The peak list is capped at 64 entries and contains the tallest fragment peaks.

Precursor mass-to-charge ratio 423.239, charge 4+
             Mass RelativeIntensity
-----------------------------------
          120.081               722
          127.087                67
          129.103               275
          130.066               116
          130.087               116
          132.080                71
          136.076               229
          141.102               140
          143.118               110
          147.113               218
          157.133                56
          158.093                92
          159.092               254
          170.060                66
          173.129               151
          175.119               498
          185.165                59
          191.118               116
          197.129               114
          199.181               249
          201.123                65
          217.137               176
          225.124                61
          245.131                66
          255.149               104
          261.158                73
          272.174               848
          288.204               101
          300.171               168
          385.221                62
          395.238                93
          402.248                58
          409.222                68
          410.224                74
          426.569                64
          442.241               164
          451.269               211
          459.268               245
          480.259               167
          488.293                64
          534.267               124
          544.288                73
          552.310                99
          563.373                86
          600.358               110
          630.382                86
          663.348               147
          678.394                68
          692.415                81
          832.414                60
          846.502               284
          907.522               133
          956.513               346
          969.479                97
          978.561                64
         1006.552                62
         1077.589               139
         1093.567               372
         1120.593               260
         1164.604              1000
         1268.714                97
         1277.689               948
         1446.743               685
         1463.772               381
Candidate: LLWLAHHRPDIYR, probability 0.99
Modified residues: none | Molecular formula: C80H120N24O17 | Explained intensity: 53% | Cleavages seen: 9 of 12 | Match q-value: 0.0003
What each peak is:
1164.604 y9
1277.689 y10
272.174 internal-LW-28
1446.743 y11-17
175.119 y1
1463.772 y11
1093.567 y8
956.513 y7
159.092 imm(W)
199.181 a2
136.076 imm(Y)
451.269 y3
300.171 internal-LW
663.348 y5
158.093 y1-17
410.224 y6^2+
426.569 y10^3+

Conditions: Species sampled: Enterobacter cloacae. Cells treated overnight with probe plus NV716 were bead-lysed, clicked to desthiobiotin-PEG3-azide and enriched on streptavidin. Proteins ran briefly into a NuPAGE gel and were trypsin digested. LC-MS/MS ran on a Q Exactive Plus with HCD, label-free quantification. Recorded for this sample: strain: ATCC 23355; material: cell lysate; extract: streptavidin enrichment of click-labelled proteins. Proteolytic enzyme: trypsin. Acquisition instrument: Q Exactive Plus. Processing: isotope clusters collapsed and converted to charge 1; other peaks left as measured.